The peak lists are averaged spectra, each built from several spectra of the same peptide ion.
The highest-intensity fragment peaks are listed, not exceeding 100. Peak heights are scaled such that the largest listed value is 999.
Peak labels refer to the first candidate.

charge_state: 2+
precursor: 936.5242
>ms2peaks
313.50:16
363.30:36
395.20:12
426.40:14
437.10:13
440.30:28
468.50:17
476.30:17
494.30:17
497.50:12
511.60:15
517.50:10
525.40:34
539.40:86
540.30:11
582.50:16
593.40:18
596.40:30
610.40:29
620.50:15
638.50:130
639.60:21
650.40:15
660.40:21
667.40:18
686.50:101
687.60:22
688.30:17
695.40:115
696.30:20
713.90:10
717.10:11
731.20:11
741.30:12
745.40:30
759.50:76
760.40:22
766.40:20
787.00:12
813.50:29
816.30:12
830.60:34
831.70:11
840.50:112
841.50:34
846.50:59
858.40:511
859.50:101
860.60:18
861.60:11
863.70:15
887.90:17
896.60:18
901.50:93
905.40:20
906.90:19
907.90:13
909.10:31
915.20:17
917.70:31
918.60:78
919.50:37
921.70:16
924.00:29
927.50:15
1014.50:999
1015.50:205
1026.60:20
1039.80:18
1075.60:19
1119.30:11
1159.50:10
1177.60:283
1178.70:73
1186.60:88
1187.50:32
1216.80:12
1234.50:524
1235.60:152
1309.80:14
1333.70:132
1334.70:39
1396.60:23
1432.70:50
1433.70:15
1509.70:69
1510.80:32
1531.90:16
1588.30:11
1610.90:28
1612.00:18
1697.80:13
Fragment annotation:
  363.30 y3
  686.50 y6
  846.50 y7
  917.70 y8
  1014.50 y9
  1177.60 y10
  1234.50 y11
  1333.70 y12
  1432.70 y13
  766.40 y14 2+
  440.30 b5
  539.40 b6
  638.50 b7
  695.40 b8
  858.40 b9
  1026.60 b11
  1186.60 b12
  1396.60 b14
  1509.70 b15
  1610.90 b16
  840.50 b9-H2O
  610.40 a7
  830.60 a9
  540.30 b6 13C
  639.60 b7 13C
  687.60 y6 13C
  696.30 b8 13C
  841.50 b9-H2O 13C
  859.50 b9 13C
  1015.50 y9 13C
  1178.70 y10 13C
  1187.50 b12 13C
  1235.60 y11 13C
  1334.70 y12 13C
  1433.70 y13 13C
  1510.80 b15 13C
  1612.00 b16 13C
Interpretation: GIAVVVVGYPAC(+57.02)PLLTSR (99%)
Modifications: carbamidomethylation on C12
Elemental formula: C85H142N22O23S
Calculated mass: 1871.0339 Da
Intensity explained: 79%
Protein's organism: Schizosaccharomyces pombe
Stretches of unproven order: G1-V4, P13-L14, S17-R18

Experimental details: Sample: Schizosaccharomyces pombe. MS2 fragmentation method: CID. Fragment m/z values are accurate only to about 0.5.